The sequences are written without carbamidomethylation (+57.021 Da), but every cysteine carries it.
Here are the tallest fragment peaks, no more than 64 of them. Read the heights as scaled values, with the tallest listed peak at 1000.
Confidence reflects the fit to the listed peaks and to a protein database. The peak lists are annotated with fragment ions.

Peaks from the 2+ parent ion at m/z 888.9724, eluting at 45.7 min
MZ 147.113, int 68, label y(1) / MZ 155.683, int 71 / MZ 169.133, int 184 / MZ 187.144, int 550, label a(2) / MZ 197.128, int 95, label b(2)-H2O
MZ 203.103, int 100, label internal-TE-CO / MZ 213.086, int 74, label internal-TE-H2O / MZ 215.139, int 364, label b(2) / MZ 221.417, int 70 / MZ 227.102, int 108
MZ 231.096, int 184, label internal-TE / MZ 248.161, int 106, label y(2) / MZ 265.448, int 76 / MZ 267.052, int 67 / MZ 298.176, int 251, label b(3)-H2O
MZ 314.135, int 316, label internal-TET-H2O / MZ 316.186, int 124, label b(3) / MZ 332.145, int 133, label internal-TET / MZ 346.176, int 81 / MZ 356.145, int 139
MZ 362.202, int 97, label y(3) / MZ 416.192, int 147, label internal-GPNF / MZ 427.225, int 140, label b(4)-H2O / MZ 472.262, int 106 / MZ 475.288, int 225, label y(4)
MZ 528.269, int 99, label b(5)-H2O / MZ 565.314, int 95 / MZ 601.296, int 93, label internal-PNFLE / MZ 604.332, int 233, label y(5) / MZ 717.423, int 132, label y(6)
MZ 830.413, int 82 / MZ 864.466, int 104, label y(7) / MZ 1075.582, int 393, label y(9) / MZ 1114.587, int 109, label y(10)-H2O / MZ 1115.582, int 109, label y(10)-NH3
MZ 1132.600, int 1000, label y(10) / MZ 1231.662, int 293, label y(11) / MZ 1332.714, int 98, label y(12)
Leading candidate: TLTETVGPNFLELNTK (very high)
Mods: none
Molecular formula: C79H129N19O27
Monoisotopic mass: 1775.9305 Da
Error: -0.2 ppm
Matched intensity: 84%
Bonds covered: 13 of 15
Protein: AP-1 accessory protein LAA1 (LAA1, P39526)
Species: Saccharomyces cerevisiae
Measured neutral mass: 1775.930 Da

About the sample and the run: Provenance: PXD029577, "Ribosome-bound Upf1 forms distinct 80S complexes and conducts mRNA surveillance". Species of origin: Saccharomyces cerevisiae. Recorded for this sample: method: Orbitrap Fusion Lumos, C-terminal FLAG tag dataset. For digestion, trypsin was used.